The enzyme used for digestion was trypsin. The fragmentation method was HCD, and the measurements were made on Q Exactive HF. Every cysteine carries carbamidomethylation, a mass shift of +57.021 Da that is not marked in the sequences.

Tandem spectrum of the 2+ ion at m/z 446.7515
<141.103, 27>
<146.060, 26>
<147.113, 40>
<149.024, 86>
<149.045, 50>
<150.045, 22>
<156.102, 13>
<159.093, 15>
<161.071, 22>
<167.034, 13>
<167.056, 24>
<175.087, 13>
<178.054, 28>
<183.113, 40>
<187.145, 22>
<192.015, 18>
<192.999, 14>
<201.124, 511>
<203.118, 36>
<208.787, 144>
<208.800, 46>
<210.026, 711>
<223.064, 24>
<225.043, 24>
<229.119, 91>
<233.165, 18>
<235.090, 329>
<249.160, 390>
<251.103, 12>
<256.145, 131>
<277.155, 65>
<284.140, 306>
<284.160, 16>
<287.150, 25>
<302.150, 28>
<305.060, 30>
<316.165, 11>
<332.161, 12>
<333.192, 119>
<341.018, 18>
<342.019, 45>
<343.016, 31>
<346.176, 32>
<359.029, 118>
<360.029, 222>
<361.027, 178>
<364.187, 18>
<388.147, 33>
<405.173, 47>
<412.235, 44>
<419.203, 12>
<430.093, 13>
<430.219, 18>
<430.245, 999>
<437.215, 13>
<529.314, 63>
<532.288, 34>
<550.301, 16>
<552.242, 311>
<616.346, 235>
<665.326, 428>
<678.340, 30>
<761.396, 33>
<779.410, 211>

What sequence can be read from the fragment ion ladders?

Precursor: m/z 446.7515; charge: 2+; neutral mass: 891.488 Da.

Stepping through the y ions from the C-terminus, beginning from water plus a proton (19.018):
y1 147.113: +128.095 = K
y2 333.192: +186.079 = W
y3 430.245: +97.053 = P
y4 529.314: +99.069 = V
y5 616.346: +87.032 = S
y6 779.410: +163.064 = Y
From the last y ion to the whole peptide (MH+): 113.09 = L/I

b ions read from the N-terminal end; the starting point is a proton (1.007):
b2 277.155: +276.148 = a gap, perhaps L/I + Y
b3 364.187: +87.032 = S

Result: IYSVPWK, 891.485 Da (calculated). The masses do not tell L from I, so that choice is not read from the ladders.

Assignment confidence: confident, 99%
Ion assignments: 147.113 y1; 159.093 Imm-W; 249.160 a2; 277.155 b2; 284.160 internal SVP; 316.165 y2-17; 333.192 y2; 346.176 b3-18; 364.187 b3; 412.235 y3-18; 430.245 y3; 529.314 y4; 616.346 y5; 761.396 y6-18; 779.410 y6